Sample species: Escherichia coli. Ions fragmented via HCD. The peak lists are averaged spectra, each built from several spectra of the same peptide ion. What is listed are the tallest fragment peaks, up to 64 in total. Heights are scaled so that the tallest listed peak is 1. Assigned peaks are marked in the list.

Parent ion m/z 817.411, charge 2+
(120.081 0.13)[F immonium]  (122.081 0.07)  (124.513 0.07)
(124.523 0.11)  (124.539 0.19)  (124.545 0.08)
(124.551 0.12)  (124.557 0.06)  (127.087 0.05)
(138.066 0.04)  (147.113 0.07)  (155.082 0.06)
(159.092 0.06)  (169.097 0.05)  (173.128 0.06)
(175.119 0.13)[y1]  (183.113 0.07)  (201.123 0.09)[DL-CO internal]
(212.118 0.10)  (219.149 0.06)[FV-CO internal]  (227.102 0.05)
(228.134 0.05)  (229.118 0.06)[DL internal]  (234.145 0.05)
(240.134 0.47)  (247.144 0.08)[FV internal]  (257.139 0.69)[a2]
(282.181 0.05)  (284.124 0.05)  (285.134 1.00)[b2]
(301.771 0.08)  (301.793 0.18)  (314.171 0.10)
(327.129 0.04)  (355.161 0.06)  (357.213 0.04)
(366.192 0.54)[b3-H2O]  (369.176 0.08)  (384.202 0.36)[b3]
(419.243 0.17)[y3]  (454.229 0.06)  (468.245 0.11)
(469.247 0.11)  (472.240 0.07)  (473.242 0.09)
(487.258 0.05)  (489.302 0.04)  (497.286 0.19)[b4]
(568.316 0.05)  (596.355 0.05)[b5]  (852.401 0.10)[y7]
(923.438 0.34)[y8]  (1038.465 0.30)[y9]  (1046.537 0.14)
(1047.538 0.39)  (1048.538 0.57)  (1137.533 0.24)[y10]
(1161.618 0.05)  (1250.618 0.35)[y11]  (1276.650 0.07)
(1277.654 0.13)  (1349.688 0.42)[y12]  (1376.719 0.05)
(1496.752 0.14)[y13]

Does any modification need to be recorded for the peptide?
No modifications to list.

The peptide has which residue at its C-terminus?
R (arginine).

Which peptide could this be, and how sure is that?
#1 HFVLVDAGFNDLMR (prob. 0.99)